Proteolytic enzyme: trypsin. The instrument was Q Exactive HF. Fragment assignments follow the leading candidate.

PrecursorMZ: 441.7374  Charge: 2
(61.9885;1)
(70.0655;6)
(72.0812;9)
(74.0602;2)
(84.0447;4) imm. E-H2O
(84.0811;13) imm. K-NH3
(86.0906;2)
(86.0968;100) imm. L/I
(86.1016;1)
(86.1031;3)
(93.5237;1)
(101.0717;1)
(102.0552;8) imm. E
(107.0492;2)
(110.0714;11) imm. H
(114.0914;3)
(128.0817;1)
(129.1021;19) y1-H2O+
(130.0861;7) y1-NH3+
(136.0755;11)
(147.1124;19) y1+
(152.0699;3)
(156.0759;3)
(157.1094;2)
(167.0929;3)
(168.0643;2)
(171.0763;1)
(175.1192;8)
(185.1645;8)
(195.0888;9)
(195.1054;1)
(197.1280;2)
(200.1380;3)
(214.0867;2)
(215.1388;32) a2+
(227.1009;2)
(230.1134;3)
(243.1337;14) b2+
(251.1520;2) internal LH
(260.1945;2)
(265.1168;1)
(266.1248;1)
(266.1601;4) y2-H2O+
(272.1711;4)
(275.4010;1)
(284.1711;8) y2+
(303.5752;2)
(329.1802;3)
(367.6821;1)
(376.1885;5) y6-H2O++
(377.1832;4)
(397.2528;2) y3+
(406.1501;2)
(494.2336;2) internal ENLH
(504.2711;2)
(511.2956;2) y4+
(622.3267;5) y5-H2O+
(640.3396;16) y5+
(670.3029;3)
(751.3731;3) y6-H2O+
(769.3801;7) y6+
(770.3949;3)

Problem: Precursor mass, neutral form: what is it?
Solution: 881.460 Da, i.e. (m/z − 1.00728) × 2.

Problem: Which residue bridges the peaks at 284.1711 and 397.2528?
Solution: The two peaks differ by 113.0817; this matches leucine or isoleucine (L/I), residue mass 113.0841.

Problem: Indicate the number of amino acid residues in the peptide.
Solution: Residue count: 7.

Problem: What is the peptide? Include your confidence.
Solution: LEENLHK
Confidence: confident, 99%

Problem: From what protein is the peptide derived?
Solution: 4-hydroxy-2-oxoglutarate aldolase, mitochondrial (HOGA1, Q0P5I5), residues 57 to 63.

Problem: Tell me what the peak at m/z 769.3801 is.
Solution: mz=769.3801; ion=y6+; description=the last 6 residues (EENLHK), charge 1+

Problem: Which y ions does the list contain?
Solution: y1, y2, y3, y4, y5 and y6.

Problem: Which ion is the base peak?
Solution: The ion at m/z 86.0968 is imm. L/I, corresponding to the immonium ion of leucine or isoleucine.